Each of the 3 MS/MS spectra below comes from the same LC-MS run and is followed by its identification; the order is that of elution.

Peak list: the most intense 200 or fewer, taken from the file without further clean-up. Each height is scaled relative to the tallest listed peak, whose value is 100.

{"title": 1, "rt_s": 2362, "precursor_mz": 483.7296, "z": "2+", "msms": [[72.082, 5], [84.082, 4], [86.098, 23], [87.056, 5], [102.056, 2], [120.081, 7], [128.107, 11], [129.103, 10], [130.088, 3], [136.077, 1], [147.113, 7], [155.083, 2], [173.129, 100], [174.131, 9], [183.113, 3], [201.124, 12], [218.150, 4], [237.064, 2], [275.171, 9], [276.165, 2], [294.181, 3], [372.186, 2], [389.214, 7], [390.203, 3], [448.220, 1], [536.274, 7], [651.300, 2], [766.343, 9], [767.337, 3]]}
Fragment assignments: 147.113: y1, 218.150: y2, 275.171: y3, 389.214: y4, 536.274: y5, 651.300: y6, 766.343: y7, 201.124: b2, 129.103: y1-18, 130.088: y1-17, 372.186: y4-17, 183.113: b2-18, 173.129: a2, 84.082: imm. K-17, 86.098: imm. L/I, 87.056: imm. N, 120.081: imm. F, 174.131: a2 isotope
First choice: SLDDFNGAK
Estimated confidence: 99%
Other candidates: none in contention

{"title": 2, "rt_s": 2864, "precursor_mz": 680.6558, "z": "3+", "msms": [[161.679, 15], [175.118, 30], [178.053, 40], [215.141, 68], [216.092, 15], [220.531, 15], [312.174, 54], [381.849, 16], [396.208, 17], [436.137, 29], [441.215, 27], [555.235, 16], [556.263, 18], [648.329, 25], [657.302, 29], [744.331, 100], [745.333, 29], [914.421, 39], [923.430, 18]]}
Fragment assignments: 175.118: y1, 312.174: y2, 441.215: y3, 657.302: y5, 744.331: y6, 914.421: y8, 923.430: b8-18, 215.141: a2, 745.333: y6 isotope
First choice: ELSQAHFQANGLSTDEHR
Estimated confidence: 90%
Other candidates: none in contention

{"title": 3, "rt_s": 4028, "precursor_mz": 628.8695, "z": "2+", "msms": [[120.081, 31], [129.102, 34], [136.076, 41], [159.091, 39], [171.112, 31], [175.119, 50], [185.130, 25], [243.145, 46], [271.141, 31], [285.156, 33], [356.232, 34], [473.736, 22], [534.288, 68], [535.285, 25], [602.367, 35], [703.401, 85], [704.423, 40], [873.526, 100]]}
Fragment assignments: 175.119: y1, 602.367: y5, 703.401: y6, 873.526: y8, 171.112: b2, 285.156: b4, 271.141: GGGV internal
First choice: IGGGVGITLSNLR
Estimated confidence: 99%
Other candidates: none in contention

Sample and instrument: Organism(s): Streptococcus pneumoniae TIGR4. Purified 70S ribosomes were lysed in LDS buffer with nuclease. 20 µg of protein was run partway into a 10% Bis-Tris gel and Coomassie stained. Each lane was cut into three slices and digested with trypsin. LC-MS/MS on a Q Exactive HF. Sample conditions: strain: TIGR4; material: purified 70S ribosome; extract: in-gel trypsin digest, three gel slices. Protease used: trypsin. Instrument of acquisition: Q Exactive HF.